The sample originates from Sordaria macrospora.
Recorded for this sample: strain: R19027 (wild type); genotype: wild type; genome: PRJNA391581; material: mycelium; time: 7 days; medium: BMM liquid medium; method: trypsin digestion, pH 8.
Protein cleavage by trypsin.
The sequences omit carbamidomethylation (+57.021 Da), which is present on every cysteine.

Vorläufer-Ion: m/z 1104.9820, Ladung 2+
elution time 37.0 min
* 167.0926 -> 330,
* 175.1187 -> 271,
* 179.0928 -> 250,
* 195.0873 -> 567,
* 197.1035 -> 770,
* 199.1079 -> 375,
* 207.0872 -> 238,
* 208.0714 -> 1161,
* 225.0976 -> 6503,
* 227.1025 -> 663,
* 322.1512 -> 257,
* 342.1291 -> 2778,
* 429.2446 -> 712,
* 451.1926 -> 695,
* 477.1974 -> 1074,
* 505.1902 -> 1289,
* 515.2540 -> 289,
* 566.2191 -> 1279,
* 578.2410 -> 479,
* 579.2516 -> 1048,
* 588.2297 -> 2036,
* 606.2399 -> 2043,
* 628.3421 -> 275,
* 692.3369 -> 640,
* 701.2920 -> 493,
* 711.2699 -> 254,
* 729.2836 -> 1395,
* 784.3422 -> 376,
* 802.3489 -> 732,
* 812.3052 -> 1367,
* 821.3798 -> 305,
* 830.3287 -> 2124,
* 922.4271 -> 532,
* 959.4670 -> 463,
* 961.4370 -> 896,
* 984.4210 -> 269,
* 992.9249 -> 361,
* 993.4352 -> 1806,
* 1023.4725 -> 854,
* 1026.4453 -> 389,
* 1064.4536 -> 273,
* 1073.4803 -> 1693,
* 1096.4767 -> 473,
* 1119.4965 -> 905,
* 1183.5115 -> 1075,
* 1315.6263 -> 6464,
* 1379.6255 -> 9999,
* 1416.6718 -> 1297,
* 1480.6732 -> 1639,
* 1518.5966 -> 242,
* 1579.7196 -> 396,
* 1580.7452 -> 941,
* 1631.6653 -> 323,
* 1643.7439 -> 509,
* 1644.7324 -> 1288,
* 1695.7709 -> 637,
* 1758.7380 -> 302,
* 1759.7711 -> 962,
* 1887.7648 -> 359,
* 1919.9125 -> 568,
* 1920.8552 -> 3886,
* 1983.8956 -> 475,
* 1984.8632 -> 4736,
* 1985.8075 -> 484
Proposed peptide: SHPEDYTPVCTTELGEM[+15.9949]AR (prob. 99%)
PTMs: oxidation on M17
Chemical formula: C91H141N25O35S2
Calculated monoisotopic mass: 2207.9463 Da
Mass error: +1.4 ppm
Bond coverage: 13 of 18
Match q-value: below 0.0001
Termini: one end was not made by the enzyme
Residues whose order the peaks leave open: S1-H2, P8-V9, G15-A18
Annotated peaks: 175.1187 -> y1, 197.1035 -> a2, 199.1079 -> int. TP, 207.0872 -> b2-18, 225.0976 -> b2, 227.1025 -> int. PE, 322.1512 -> b3, 342.1291 -> int. PED, 451.1926 -> b4, 477.1974 -> int. DYTP, 505.1902 -> int. PEDY, 515.2540 -> y5-64, 566.2191 -> b5, 579.2516 -> y5, 606.2399 -> int. PEDYT, 628.3421 -> y6-64, 692.3369 -> y6, 701.2920 -> a6, 711.2699 -> b6-18, 729.2836 -> b6, 821.3798 -> y7, 830.3287 -> b7, 922.4271 -> y8, 984.4210 -> y17-17^2+, 992.9249 -> y17^2+, 1023.4725 -> y9, 1026.4453 -> b9, 1183.5115 -> y10, 1315.6263 -> y12-64, 1379.6255 -> y12, 1416.6718 -> y13-64, 1480.6732 -> y13, 1643.7439 -> y14, 1920.8552 -> y17-64, 1984.8632 -> y17